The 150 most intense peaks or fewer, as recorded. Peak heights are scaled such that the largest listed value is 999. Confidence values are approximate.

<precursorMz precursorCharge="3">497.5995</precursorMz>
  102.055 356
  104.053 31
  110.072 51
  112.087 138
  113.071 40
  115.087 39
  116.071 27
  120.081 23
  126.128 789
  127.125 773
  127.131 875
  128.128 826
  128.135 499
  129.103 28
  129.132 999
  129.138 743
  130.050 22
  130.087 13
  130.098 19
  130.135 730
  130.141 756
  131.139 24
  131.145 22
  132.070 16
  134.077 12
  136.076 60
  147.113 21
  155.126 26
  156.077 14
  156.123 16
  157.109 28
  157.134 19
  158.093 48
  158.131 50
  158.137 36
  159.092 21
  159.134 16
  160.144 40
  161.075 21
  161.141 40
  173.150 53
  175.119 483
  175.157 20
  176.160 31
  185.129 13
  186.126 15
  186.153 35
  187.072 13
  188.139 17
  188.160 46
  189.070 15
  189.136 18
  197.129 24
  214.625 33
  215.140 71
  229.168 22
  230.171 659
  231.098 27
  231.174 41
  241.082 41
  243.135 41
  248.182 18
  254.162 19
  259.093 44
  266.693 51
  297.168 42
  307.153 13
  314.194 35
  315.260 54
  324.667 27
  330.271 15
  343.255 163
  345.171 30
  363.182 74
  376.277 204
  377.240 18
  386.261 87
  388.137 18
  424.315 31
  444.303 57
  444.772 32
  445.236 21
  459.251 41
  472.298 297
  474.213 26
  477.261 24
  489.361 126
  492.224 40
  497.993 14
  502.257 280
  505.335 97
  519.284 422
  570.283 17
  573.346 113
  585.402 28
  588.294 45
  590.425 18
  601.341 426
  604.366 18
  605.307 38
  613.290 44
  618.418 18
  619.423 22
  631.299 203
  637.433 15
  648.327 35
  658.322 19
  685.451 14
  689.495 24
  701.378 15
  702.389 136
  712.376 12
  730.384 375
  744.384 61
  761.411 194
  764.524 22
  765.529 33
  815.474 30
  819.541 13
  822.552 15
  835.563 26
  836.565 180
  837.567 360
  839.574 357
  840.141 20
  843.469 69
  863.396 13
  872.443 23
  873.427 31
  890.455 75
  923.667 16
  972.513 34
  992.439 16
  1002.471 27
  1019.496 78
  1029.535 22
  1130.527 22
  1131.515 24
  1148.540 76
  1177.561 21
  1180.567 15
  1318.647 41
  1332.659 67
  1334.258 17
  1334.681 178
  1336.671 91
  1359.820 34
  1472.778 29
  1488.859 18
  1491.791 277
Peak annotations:
| m/z | ion |
|---|---|
| 175.119 | y1 +R |
| 519.284 | y4 +GMR |
| 648.327 | y5 +E |
| 324.667 | y5^2 |
| 761.411 | y6 +L |
| 890.455 | y7 +E |
| 1019.496 | y8 +E |
| 1148.540 | y9 +E |
| 343.255 | b1 +[TMT6plex]-L |
| 472.298 | b2 +E |
| 601.341 | b3 +E |
| 730.384 | b4 +E |
| 843.469 | b5 +L |
| 972.513 | b6 +E |
| 1029.535 | b7 +G |
| 157.109 | y1-18 |
| 158.093 | y1-17 |
| 314.194 | y2-17 |
| 445.236 | y3-17 |
| 502.257 | y4-17 |
| 631.299 | y5-17 |
| 744.384 | y6-17 |
| 872.443 | y7-18 |
| 873.427 | y7-17 |
| 1002.471 | y8-17 |
| 1130.527 | y9-18 |
| 1131.515 | y9-17 |
| 712.376 | b4-18 |
| 315.260 | a1 |
| 444.303 | a2 |
| 573.346 | a3 |
| 702.389 | a4 |
| 815.474 | a5 |
| 161.075 | int GM-28 |
| 187.072 | int EG |
| 189.070 | int GM |
| 215.140 | int EL-28 |
| 231.098 | int EE-28 |
| 241.082 | int EE-18 |
| 243.135 | int EL |
| 259.093 | int EE |
| 345.171 | int GMR |
| 388.137 | int EEE |
| 474.213 | int EGMR |
| 102.055 | imm. E |
| 104.053 | imm. M |
| 112.087 | imm. R-17 |
| 230.171 | intact tag |
| 126.128 | reporter |
| 127.125 | reporter |
| 127.131 | reporter |
| 128.128 | reporter |
| 128.135 | reporter |
| 129.132 | reporter |
| 129.138 | reporter |
| 130.135 | reporter |
| 130.141 | reporter |
| 131.139 | reporter |
| 131.145 | reporter |
| 231.174 | intact tag isotope |
Proposed peptide: [TMT6plex]-LEEELEGMRR
P(correct): 0.99
PTMs: a TMT 6/10/11-plex tag on the N-terminus | Monoisotopic mass: 1489.7762 Da | Precursor mass error: +0.3 ppm | Share of listed intensity explained: 75% | Bond coverage: 8 of 9 | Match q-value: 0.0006 | Protein match: Desmoplakin (DSP, P15924) | Neutral mass: 1489.777 Da | Order not fixed by the main ion series: M8-R9

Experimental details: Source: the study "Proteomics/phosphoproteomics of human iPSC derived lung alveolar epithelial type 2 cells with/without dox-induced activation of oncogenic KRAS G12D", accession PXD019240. Sample origin: Homo sapiens. The sample: strain: iPSC line with NKX2-1 GFP and SFTPC tdTomato reporters; material: iPSC-derived alveolar epithelial type 2 cells; genotype: doxycycline-inducible KRAS G12D in AAVS1; extract: whole proteome; tmt mix: doxycycline vs vehicle. Digested with trypsin. Instrument for these spectra: Q Exactive HF-X. These are deconvoluted peaks, so an ion of higher charge, the precursor included, can appear at its 1+ m/z.